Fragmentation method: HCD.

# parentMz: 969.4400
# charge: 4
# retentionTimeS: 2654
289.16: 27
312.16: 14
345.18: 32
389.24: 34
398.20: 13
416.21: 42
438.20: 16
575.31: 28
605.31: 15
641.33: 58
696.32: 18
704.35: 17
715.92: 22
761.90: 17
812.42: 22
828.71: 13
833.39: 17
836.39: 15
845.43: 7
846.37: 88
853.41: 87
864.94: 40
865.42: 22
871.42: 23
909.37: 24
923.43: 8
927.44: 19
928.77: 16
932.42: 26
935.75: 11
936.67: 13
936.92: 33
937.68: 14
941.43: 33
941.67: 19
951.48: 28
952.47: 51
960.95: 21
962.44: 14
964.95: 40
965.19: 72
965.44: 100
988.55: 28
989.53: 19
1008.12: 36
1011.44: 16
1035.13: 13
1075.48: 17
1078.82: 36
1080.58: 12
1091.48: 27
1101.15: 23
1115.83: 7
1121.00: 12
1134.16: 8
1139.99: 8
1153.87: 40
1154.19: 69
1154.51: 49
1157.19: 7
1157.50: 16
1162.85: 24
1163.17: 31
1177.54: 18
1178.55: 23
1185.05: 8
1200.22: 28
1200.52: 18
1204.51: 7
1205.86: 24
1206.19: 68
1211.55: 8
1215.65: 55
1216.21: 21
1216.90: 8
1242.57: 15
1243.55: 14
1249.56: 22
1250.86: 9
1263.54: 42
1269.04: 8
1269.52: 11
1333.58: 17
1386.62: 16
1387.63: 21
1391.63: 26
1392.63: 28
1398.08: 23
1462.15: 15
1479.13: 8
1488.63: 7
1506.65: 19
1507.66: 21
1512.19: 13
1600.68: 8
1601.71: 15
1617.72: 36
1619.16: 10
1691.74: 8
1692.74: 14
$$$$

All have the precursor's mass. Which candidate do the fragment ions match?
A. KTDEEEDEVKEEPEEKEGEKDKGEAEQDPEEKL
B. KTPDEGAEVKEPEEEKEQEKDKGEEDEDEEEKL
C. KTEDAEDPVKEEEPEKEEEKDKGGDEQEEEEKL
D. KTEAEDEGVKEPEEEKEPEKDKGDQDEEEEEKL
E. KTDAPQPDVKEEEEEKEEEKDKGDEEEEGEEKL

The peptide is KTDAPQPDVKEEEEEKEEEKDKGDEEEEGEEKL (E). Count the b and y ions that match: 7 for A, 7 for B, 5 for C, 8 for D and 42 for E.

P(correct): 99%
Identified fragments:
b6-H2O++: 312.16
b3: 345.18
y3: 389.24
b4-H2O: 398.20
b4: 416.21
PQPD internal: 438.20
y5: 575.31
b11++: 605.31
b6: 641.33
y12++: 696.32
y6: 704.35
b21+++: 828.71
y7: 833.39
b8-NH3: 836.39
y21+++: 846.37
b8: 853.41
b22+++: 871.42
b16++: 927.44
b24+++: 928.77
b9: 952.47
y8: 962.44
precursor-H2O++++: 964.95
precursor-NH3++++: 965.19
precursor-NH3++++ 13C: 965.44
y25+++: 1008.12
y17++: 1011.44
y18++: 1075.48
y27+++: 1078.82
b10: 1080.58
y9: 1091.48
b19++: 1121.00
y19++: 1139.99
y29+++: 1153.87
b30+++: 1162.85
y30+++: 1177.54
b20++: 1185.05
y20++: 1204.51
b31+++: 1205.86
b31+++ 13C: 1206.19
b21++: 1242.57
y32+++: 1249.56
y11: 1263.54
y21++: 1269.04
y22++: 1333.58
y12: 1391.63
b24++: 1392.63
y23++: 1398.08
y24++: 1462.15
y13-H2O: 1488.63
y13: 1506.65
y13 13C: 1507.66
y27++: 1617.72